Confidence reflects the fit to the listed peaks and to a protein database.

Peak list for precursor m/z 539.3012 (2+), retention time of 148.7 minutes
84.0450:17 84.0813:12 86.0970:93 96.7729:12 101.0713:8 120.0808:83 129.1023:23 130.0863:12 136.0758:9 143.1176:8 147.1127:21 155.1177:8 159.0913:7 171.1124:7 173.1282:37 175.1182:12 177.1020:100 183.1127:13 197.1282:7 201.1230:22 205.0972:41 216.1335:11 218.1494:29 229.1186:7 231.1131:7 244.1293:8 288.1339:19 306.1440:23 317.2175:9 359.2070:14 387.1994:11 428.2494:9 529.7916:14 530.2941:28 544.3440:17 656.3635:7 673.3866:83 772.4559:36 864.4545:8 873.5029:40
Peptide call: GFTVENLVAK - 99%
Modifications: none
Formula: C49H80N12O15
Precursor mass error: +1.1 ppm
Share of listed intensity explained: 81%
Bond coverage: 7 of 9
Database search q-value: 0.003
Neutral mass: 1076.588 Da
Stretches of unproven order: G1-F2, N6-L7
Fragment matches: {"y1": 147.1127, "y2": 218.1494, "y3": 317.2175, "y5": 544.3440, "y6": 673.3866, "y7": 772.4559, "y8": 873.5029, "b2": 205.0972, "b3": 306.1440, "y1-H2O": 129.1023, "y1-NH3": 130.0863, "y2-NH3": 201.1230, "y6-NH3": 656.3635, "y8-H2O^2+": 428.2494, "b3-H2O": 288.1339, "b4-H2O": 387.1994, "a2": 177.1020, "precursor-H2O^2+": 530.2941, "VA-CO internal": 143.1176, "VA internal": 171.1124, "VE internal": 229.1186, "immonium E-H2O": 84.0450, "immonium K-NH3": 84.0813, "immonium L/I": 86.0970, "immonium F": 120.0808}

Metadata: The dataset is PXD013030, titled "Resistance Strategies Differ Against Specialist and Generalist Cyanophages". Recorded for this sample: organism: Synechococcus; treatment: cyanophage infection. Proteins were digested with trypsin. Measured on Q Exactive (HCD).